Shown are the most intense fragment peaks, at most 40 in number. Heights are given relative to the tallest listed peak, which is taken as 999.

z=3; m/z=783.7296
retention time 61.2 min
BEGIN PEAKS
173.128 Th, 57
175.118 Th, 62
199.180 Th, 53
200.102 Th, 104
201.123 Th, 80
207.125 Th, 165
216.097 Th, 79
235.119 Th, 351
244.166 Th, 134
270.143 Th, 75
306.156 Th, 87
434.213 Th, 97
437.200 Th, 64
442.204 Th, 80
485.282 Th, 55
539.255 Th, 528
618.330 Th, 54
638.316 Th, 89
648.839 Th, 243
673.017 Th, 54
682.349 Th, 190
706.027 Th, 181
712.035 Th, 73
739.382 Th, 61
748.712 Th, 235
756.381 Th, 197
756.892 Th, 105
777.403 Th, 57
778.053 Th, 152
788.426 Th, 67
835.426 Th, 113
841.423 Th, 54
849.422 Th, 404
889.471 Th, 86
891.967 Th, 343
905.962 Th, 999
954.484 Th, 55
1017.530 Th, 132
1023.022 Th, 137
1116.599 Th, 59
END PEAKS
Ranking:
  RVEELLGRPMDSQWIPHAQS (fairly confident)
Modifications: none | Elemental formula: C102H161N31O31S | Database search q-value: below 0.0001 | Protein: Signal transducer and activator of transcription 5B (STAT5B, P51692) | Residues: 768-787
Identified fragments: internal AQ 200.102, internal PH-CO 207.125, y2-H2O 216.097, internal PH 235.119, internal PHA 306.156, internal PHAQ 434.213, y4 442.204, y5 539.255, b11++ 648.839, b13++ 756.381, parent-NH3+++ 778.053, b14++ 849.422, b15++ 905.962, b16++ 954.484, b17++ 1023.022

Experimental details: Source species: Homo sapiens. The proteins were cleaved with trypsin. The peptide ions were fragmented by HCD; the mass spectrometer was Q Exactive HF-X.